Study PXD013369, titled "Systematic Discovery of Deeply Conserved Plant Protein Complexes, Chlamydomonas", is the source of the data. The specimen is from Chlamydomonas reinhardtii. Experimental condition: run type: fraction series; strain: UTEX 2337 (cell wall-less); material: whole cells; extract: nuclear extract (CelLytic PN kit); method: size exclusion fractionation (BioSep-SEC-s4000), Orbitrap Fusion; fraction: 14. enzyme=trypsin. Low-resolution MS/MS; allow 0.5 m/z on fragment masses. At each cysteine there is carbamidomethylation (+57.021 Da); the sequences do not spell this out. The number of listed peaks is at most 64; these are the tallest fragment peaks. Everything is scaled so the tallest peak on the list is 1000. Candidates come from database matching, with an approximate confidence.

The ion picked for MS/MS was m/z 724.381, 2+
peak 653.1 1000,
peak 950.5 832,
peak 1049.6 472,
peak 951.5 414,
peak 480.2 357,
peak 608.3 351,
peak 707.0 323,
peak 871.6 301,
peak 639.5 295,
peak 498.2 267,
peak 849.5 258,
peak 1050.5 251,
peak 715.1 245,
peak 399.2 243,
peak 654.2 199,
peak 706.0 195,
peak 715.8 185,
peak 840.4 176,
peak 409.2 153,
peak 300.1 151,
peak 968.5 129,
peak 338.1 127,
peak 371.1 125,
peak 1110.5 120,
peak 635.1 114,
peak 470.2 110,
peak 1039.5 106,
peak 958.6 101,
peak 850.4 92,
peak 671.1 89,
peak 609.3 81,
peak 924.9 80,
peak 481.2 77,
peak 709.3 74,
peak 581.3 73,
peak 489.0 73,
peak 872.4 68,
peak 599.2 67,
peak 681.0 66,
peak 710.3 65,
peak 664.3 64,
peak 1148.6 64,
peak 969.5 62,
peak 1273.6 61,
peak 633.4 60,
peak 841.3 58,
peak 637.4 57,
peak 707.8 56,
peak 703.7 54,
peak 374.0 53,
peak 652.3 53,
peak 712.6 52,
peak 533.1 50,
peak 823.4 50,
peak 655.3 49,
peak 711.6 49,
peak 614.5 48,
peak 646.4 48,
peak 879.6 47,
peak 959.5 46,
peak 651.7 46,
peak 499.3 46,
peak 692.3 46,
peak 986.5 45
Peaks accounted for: 950.5: y8, 1049.6: y9, 951.5: y8 M+1, 480.2: y4, 608.3: y5, 498.2: b5, 849.5: y7, 1050.5: y9 M+1, 399.2: b4, 840.4: b8, 409.2: y3, 300.1: b3, 968.5: b9, 338.1: y2, 371.1: a4, 1110.5: b11, 470.2: a5, 1039.5: b10, 850.4: y7 M+1, 609.3: y5 M+1, 709.3: b7-H2O, 581.3: b6-H2O, 599.2: b6, 681.0: y12++, 1148.6: y10, 969.5: b9 M+1, 1273.6: b12, 841.3: b8 M+1, 823.4: b8-NH3, 499.3: b5 M+1
Hits:
1) SPDVVTQLQAAYR | 99%
Mods: none | Chemical formula: C63H102N18O21 | Share of listed intensity explained: 56% | Bond coverage: 10 of 12 | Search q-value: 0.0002 | Protein: EF-hand domain-containing protein (CHLRE_09g402404v5, A0A2K3DF31) | Residues: 89-101